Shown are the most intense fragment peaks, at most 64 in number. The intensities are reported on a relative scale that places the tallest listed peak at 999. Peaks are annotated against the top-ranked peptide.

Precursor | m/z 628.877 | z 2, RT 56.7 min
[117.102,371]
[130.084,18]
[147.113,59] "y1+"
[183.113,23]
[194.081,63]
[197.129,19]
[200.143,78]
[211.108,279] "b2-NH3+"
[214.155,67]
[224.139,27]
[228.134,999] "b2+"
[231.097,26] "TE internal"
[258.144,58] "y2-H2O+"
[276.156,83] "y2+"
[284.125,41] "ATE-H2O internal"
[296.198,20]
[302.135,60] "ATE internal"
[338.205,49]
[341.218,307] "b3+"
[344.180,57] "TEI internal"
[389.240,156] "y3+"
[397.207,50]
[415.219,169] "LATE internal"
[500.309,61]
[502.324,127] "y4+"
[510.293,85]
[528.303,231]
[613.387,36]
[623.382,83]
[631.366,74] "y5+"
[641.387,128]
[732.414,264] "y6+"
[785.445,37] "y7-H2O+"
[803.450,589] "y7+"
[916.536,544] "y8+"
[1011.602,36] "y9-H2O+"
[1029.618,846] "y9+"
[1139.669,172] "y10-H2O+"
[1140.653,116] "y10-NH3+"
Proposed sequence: VQLLATEIIEK
Reliability: secure
Elemental formula: C57H101N13O18 | Intensity explained: 78% | Bonds covered: 9 of 10 | Protein: Vitellogenin (AOXY_G13921, A0AAD8D8W9) | Measured neutral mass: 1255.739 Da | Stretches of unproven order: V1-Q2

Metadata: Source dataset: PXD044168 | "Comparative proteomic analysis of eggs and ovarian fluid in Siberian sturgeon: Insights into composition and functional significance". Organism of origin: Acipenser baerii. The protease here was trypsin. For these measurements the instrument was Orbitrap Exploris 480.